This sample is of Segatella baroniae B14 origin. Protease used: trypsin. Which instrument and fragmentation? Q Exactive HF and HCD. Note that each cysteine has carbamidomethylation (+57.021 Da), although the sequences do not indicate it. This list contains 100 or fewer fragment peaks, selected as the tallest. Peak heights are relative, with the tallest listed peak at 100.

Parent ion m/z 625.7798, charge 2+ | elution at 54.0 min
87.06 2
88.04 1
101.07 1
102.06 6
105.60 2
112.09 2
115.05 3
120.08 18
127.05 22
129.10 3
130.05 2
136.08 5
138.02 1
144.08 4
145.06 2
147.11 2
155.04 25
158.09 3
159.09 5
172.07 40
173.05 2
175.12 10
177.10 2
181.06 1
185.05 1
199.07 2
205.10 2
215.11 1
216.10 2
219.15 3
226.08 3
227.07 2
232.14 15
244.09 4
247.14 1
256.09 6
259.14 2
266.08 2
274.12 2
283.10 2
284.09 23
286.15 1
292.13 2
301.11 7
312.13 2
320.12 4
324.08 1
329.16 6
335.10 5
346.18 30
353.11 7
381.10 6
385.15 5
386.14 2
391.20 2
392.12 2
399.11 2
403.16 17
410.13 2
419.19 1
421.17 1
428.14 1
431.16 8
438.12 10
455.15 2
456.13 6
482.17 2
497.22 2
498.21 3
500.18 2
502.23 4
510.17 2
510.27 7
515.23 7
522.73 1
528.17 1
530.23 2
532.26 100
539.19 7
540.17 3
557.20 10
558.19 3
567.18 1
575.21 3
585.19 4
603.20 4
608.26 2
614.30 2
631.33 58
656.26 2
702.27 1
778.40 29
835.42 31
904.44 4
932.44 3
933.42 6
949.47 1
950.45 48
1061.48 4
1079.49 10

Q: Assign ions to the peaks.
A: y1 +R 175.12, y2 +G 232.14, y3 +N 346.18, y4 +W 532.26, y5 +V 631.33, y6 +F 778.40, y7 +G 835.42, y8 +N[Deamidated] 950.45, y9 +E 1079.49, b2 +GN 172.07, b3 +E 301.11, y1-NH3 158.09, y2-NH3 215.11, y3-NH3 329.16, y4-NH3 515.23, y5-NH3 614.30, y8-NH3 933.42, y9-H2O 1061.48, b2-NH3 155.04, b3-H2O 283.10, b3-NH3 284.09, b4-NH3 399.11, b5-H2O 455.15, b5-NH3 456.13, b6-NH3 603.20, b7-NH3 702.27, a2 144.08, internal N[Deamidated]G-CO 145.06, internal N[Deamidated]G 173.05, internal GF-CO 177.10, internal GF 205.10, internal NE-CO 216.10, internal FV-CO 219.15, internal NE-H2O 226.08, internal NE 244.09, internal FV 247.14, internal VW 286.15, internal N[Deamidated]GF 320.12, internal N[Deamidated]GFV 419.19, imm N 87.06, imm E 102.06, imm R-NH3 112.09, imm F 120.08, imm W 159.09

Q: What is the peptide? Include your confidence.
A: GNEN[Deamidated]GFVWNGR
Chance of being right: 99%